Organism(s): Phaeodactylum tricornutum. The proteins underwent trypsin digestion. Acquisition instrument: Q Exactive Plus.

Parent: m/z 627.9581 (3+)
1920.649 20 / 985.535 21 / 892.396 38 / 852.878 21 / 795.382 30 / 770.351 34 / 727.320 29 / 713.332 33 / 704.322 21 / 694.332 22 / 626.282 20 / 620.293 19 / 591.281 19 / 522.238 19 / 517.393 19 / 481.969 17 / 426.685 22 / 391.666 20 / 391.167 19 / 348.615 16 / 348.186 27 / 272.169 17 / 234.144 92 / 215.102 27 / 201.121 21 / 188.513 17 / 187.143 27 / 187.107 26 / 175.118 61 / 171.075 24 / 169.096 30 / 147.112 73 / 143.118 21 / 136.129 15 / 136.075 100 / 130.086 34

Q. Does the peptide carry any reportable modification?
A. No reportable modification.

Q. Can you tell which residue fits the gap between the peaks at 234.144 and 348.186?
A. Gap of 114.042 observed, consistent with residue mass 114.043 for asparagine (N).

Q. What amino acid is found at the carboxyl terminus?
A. Lysine (K)

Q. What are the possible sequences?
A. VDQNGENRELTYDNSK
Assignment confidence: 0.99
Also possible: nothing close

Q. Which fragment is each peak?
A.
* 147.112 = y1
* 234.144 = y2
* 348.186 = y3
* 626.282 = y5
* 727.320 = y6
* 620.293 = y10^2+
* 713.332 = y12^2+
* 770.351 = y13^2+
* 215.102 = b2
* 130.086 = y1-NH3
* 704.322 = y12-H2O^2+
* 187.107 = a2
* 136.075 = Y immonium

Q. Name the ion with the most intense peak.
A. m/z 136.075 is assigned as Y immonium, that is, the immonium ion of tyrosine.

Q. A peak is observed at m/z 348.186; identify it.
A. m/z 348.186 is assigned as y3, that is, the last 3 residues (NSK), charge 1+.